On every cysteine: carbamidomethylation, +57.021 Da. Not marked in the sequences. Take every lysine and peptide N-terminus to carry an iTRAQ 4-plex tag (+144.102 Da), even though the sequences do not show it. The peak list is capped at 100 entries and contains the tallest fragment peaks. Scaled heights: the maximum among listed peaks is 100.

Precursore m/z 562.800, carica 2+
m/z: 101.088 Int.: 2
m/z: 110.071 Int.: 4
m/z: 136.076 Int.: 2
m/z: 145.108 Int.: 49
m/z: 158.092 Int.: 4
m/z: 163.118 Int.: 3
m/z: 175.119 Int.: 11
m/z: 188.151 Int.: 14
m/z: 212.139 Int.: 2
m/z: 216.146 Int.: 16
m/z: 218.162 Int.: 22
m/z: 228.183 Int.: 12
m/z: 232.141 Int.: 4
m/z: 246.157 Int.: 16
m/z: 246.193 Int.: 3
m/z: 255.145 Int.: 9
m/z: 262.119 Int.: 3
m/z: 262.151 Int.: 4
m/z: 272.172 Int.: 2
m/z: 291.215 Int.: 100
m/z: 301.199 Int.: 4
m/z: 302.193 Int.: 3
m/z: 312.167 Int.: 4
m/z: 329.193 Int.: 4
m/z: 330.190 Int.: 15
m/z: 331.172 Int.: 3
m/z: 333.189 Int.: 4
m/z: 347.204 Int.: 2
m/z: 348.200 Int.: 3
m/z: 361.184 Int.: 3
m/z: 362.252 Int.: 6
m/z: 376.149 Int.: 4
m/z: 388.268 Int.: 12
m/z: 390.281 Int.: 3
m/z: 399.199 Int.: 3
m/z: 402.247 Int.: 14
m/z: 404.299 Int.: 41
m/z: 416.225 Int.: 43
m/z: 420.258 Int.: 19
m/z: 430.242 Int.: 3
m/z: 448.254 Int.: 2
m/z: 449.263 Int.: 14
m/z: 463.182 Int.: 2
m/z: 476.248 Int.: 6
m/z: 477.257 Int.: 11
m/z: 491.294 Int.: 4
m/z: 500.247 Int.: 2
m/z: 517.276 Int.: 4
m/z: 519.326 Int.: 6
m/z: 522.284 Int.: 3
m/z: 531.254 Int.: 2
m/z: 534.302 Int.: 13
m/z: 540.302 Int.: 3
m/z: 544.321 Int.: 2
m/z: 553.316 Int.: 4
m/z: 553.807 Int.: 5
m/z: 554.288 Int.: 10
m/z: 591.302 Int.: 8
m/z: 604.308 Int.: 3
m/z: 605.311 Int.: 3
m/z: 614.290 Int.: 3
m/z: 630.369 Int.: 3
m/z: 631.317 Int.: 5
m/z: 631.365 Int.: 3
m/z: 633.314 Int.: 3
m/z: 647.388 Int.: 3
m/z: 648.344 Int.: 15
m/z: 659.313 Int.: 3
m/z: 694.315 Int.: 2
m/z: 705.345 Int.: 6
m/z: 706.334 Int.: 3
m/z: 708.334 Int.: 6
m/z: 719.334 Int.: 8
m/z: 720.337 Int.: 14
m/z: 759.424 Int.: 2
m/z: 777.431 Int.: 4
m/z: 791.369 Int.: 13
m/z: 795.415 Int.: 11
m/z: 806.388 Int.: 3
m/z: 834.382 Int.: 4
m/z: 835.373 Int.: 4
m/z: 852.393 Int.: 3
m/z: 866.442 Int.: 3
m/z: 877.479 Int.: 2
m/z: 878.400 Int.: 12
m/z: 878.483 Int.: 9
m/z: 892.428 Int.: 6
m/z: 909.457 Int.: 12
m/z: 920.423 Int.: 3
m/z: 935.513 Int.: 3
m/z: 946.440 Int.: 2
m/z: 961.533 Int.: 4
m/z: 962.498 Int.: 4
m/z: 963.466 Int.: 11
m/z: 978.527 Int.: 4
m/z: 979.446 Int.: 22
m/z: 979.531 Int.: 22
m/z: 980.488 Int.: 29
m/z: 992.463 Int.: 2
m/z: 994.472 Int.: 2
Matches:
  ANFNNEK [very high]
Molecular formula: C43[13C]6H77N13[15N]2O15
Calculated mass: 1123.5866 Da
Matched intensity: 41%
Cleavages seen: 6 of 6
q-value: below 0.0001
From protein: Acylphosphatase-1 (Acyp1, P56376)
Protein positions: 79-85
Protein's organism: Mus musculus
Measured neutral mass: 1123.585 Da
Order not shown by the fragments: none
Labelled peaks:
291.215 y1
145.108 intact tag
420.258 y2
216.146 b1
648.344 y4
330.190 b2
188.151 a1
449.263 a3
402.247 y2-H2O
534.302 y3
909.457 y6
795.415 y5
477.257 b3
554.288 precursor-NH3++
591.302 b4
892.428 y6-NH3
705.345 b5
631.317 y4-NH3
517.276 y3-NH3
834.382 b6
806.388 a6
302.193 a2

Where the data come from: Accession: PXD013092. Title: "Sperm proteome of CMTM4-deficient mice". The sample was taken from Mus musculus. The sample: material: sperm; itraq mix: Cmtm4 knockout and wild type. Proteolytic enzyme: trypsin. Instrument of acquisition: Q Exactive.